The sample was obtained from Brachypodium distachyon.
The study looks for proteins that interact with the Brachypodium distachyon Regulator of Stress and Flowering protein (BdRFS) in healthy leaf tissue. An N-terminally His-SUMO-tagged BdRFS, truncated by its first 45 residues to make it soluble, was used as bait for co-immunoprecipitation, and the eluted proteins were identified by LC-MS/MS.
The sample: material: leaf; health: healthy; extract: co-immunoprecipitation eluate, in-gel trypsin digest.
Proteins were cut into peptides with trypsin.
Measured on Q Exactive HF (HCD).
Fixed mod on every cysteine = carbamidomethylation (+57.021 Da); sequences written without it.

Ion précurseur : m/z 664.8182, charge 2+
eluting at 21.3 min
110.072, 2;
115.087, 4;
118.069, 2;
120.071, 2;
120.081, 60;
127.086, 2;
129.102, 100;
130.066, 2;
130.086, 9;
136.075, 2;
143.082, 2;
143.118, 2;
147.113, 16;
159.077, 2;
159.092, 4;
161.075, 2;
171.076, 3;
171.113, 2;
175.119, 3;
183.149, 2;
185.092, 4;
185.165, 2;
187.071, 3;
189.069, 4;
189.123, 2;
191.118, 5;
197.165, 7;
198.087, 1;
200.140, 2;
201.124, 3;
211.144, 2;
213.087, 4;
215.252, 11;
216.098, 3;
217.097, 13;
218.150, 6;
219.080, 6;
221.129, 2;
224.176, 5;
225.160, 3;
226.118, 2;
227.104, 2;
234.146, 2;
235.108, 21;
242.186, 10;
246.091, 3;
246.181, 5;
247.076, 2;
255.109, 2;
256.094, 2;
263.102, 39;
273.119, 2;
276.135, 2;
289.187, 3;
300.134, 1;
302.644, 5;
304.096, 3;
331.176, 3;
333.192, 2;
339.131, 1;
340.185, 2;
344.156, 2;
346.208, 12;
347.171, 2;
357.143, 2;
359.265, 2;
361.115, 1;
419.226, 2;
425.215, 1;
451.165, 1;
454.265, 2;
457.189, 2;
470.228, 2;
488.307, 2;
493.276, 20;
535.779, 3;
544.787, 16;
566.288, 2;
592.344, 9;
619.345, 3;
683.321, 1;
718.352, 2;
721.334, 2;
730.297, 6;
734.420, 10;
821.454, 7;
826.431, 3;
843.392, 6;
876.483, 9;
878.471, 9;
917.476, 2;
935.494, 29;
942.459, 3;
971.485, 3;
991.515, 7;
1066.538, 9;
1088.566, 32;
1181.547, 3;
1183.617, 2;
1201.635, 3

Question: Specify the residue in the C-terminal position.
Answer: Lysine, K.

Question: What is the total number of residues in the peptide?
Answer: 14 amino acid residues.

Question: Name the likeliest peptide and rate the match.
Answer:
#1 FDMGGSAAVFGAAK (prob. 0.99)

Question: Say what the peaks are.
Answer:
m/z 147.113: y1
m/z 218.150: y2
m/z 289.187: y3
m/z 346.208: y4
m/z 493.276: y5
m/z 592.344: y6
m/z 734.420: y8
m/z 821.454: y9
m/z 878.471: y10
m/z 935.494: y11
m/z 1066.538: y12
m/z 263.102: b2
m/z 451.165: b4
m/z 129.102: y1-18
m/z 130.086: y1-17
m/z 200.140: y2-18
m/z 201.124: y2-17
m/z 917.476: y11-18
m/z 235.108: a2
m/z 115.087: int(AA-28)
m/z 143.082: int(AA)
m/z 143.118: int(AV-28)
m/z 159.077: int(SA)
m/z 161.075: int(MG-28)
m/z 171.113: int(AV)
m/z 189.069: int(MG)
m/z 198.087: int(GSA-18)
m/z 216.098: int(GSA)
m/z 219.080: int(DM-28)
m/z 246.091: int(MGG)
m/z 247.076: int(DM)
m/z 273.119: int(GGSA)
m/z 276.135: int(FGA)
m/z 304.096: int(DMG)
m/z 347.171: int(FGAA)
m/z 361.115: int(DMGG)
m/z 120.081: immonium F
Another precursor seems to contribute: KLPDGSLMEIVK (2+, m/z 665.38): b2 242.186, y2 246.181, y3 359.265, b4 454.265, y4 488.307, y5 619.345, y8 876.483, b9 971.485, y9 991.515, y10 1088.566